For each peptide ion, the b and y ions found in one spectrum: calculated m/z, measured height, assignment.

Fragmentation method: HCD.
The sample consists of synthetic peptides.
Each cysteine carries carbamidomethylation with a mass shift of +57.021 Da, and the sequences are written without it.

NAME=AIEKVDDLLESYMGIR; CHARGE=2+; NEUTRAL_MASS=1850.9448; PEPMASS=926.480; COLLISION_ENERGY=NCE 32
ProductMz,Rel. Int.,Ion
175.119,21,y1
185.128,38,b2
314.171,16,b3
345.224,9,y3
442.266,4,b4
476.265,10,y4
541.334,31,b5
639.328,9,y5
656.361,15,b6
726.360,41,y6
769.898,25,y13++
771.388,10,b7
834.419,12,y14++
855.403,44,y7
884.472,3,b8
968.487,49,y8
1081.571,45,y9
1196.598,32,y10
1311.625,100,y11
1410.693,61,y12
1538.788,12,y13
1667.831,4,y14

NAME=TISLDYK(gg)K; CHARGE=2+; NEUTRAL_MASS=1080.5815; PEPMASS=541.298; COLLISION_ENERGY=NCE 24
ProductMz,Rel. Int.,Ion
147.113,1,y1
215.139,29,b2
302.171,6,b3
389.251,2,y2
434.232,5,y6++
490.774,2,y7++
530.282,1,b5
552.314,6,y3
667.341,12,y4
780.425,9,y5
867.457,100,y6

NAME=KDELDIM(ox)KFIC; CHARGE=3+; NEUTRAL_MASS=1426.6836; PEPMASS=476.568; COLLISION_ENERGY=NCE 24
ProductMz,Rel. Int.,Ion
179.048,100,y1
244.129,4,b2
292.133,10,y2
301.145,3,b5++
357.669,10,y5++
373.172,6,b3
414.211,31,y6++
431.205,3,b7++
439.201,3,y3
486.256,11,b4
495.252,3,b8++
528.267,2,y8++
567.296,30,y4
568.786,34,b9++
601.283,85,b5
625.328,53,b10++
714.331,51,y5
827.415,4,y6
861.402,6,b7
989.497,4,b8
1136.566,1,b9

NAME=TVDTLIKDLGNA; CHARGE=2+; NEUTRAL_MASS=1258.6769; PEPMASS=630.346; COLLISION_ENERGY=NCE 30
ProductMz,Rel. Int.,Ion
201.123,100,b2
204.098,17,y2
316.150,35,b3
417.198,28,b4
530.282,24,b5
617.325,64,y6
730.409,79,y7
843.493,17,y8
944.541,31,y9
999.572,15,b9
1059.568,96,y10

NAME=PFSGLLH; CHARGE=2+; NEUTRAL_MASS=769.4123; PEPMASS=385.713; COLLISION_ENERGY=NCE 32
ProductMz,Rel. Int.,Ion
156.077,100,y1
245.128,7,b2
269.161,24,y2
332.160,2,b3
382.245,2,y3
389.182,4,b4
439.266,3,y4
502.266,3,b5
526.298,15,y5
673.367,8,y6

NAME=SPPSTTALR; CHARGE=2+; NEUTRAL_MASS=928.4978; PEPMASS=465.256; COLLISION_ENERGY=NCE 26
ProductMz,Rel. Int.,Ion
175.119,1,y1
185.092,24,b2
282.145,2,b3
373.214,16,y7++
421.740,33,y8++
460.288,2,y4
561.336,4,y5
648.367,11,y6
745.420,100,y7

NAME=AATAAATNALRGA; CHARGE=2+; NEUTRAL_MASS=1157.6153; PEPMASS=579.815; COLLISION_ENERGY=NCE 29
ProductMz,Rel. Int.,Ion
143.081,18,b2
244.129,45,b3
315.166,32,b4
386.203,26,b5
457.241,13,b6
601.342,43,y6
702.389,93,y7
773.426,100,y8
844.464,84,y9
915.501,25,y10
1016.548,17,y11

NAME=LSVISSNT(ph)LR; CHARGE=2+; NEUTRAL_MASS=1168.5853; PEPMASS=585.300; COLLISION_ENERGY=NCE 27
ProductMz,Rel. Int.,Ion
175.119,6,y1
201.123,18,b2
288.203,9,y2
300.192,21,b3
379.166,1,y6++
413.276,6,b4
435.708,5,y7++
500.308,2,b5
528.758,1,y9++
583.260,5,y4
670.292,20,y5
757.324,100,y6
870.408,53,y7
969.477,16,y8
1056.509,12,y9

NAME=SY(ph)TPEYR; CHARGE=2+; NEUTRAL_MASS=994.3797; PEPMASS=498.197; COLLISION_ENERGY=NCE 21
ProductMz,Rel. Int.,Ion
175.119,5,y1
282.642,4,y4++
331.069,87,b2
333.166,5,y5++
338.182,20,y2
432.117,65,b3
467.225,5,y3
564.278,100,y4
658.212,9,b5
665.325,90,y5
908.355,6,y6

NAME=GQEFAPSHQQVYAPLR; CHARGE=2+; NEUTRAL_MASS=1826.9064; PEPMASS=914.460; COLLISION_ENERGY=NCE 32
ProductMz,Rel. Int.,Ion
175.119,11,y1
186.087,34,b2
288.203,1,y2
315.130,38,b3
385.256,24,y3
456.293,18,y4
462.198,6,b4
533.235,6,b5
556.304,18,y9++
599.820,5,y10++
619.356,23,y5
648.346,52,y11++
683.865,20,y12++
718.425,13,y6
757.399,8,y13++
821.920,5,y14++
846.483,22,y7
854.379,4,b8
974.542,30,y8
982.438,5,b9
1110.496,3,b10
1111.601,12,y9
1198.633,12,y10
1209.565,4,b11
1295.686,100,y11
1366.723,21,y12
1372.628,3,b12
1443.665,3,b13
1513.791,7,y13
1642.834,4,y14
1653.802,1,b15

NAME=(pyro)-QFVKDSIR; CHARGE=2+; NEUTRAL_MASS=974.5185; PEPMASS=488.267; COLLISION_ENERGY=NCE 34
ProductMz,Rel. Int.,Ion
175.119,19,y1
259.108,4,b2
288.203,4,y2
309.682,32,y5++
358.176,1,b3
359.216,17,y6++
375.235,43,y3
432.751,3,y7++
490.262,100,y4
601.298,12,b5
618.357,68,y5
688.330,3,b6
717.425,12,y6
801.414,1,b7